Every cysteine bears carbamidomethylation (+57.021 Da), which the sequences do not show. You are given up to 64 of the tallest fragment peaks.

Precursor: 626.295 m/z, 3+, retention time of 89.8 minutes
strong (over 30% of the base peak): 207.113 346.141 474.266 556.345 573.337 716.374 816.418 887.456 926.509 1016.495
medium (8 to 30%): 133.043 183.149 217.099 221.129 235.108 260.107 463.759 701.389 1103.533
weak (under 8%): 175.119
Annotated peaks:
556.345  y5
716.374  y6 +C
926.509  y8 +PI
463.759  y8^2+
260.107  b2 +VC
133.043  imm C(cam)
Best match: VCAGNTSCTPICPIQAK (90%)
Molecular formula: C76H129N23O26S3; Intensity explained: 32%; Protein: Dehydrogenase subunit (PP_1661, Q88MB3); Location: 253-269; Measured neutral mass: 1875.863 Da; Order taken from the database: V1-C2, A3-T9, P10-I11, P13-K17
Probably mixed in: FSEADQVGLER (2+), giving y1 175.119, b2 235.108, y4 474.266, y5 573.337, y6 701.389, y7 816.418, y8 887.456, y9 1016.495, y10 1103.533

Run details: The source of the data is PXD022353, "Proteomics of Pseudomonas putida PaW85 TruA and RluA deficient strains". Taxonomy: Pseudomonas putida KT2440. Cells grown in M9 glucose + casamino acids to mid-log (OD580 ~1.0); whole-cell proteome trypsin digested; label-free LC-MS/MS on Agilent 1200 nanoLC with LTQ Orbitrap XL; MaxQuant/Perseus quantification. The sample: strain: PaW85 (KT2440 isogenic); material: whole cells; genotype: wild type; medium: M9 glucose + casamino acids; time: mid-log phase. The peptides come from proteins digested with trypsin. MS used: LTQ Orbitrap XL.